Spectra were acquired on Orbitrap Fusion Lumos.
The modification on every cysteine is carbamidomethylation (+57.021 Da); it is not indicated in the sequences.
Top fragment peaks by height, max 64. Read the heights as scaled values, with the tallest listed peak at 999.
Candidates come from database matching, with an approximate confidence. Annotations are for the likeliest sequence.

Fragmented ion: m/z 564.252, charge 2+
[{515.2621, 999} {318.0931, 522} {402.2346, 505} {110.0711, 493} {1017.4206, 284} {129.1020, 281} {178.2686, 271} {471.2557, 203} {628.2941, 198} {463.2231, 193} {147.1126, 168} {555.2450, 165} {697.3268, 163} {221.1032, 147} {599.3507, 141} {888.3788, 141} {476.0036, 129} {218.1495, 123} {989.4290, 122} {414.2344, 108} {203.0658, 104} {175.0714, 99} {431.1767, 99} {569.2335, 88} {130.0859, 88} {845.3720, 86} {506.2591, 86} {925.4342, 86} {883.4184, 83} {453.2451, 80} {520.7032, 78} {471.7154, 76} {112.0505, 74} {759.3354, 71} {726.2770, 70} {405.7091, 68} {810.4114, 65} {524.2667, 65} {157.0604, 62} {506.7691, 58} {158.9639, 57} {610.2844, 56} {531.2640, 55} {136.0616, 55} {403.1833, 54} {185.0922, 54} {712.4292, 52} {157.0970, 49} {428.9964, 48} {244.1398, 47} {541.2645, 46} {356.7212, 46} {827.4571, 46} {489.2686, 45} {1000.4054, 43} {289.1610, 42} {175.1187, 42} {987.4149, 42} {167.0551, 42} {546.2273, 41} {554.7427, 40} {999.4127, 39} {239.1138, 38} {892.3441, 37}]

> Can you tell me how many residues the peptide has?
10 residues long.

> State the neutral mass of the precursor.
1126.489 Da [(m/z − 1.00728) × 2].

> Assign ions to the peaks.
515.2621,precursor-H3PO4++
318.0931,b3
402.2346,y4
129.1020,y1-H2O
471.2557,y5-H3PO4
628.2941,b6-H3PO4
463.2231,y8++
147.1126,y1
555.2450,precursor-H2O++
697.3268,y6
599.3507,y6-H3PO4
218.1495,y2
414.2344,y8-H3PO4++
203.0658,b2
175.0714,a2
431.1767,b4
569.2335,y5
130.0859,y1-NH3
925.4342,y8
883.4184,b9-H3PO4
405.7091,y7++
810.4114,y7
403.1833,a4
185.0922,int(PS)
712.4292,y7-H3PO4
157.0970,int(PS-CO)
541.2645,b5-H2O
356.7212,y7-H3PO4++
827.4571,y8-H3PO4
892.3441,b8-H2O

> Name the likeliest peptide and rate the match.
SDDLKS[Phospho]PSAK (confident)

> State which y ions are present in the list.
y1, y2, y4, y5, y6, y7 and y8.

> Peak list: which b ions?
b2, b3 and b4.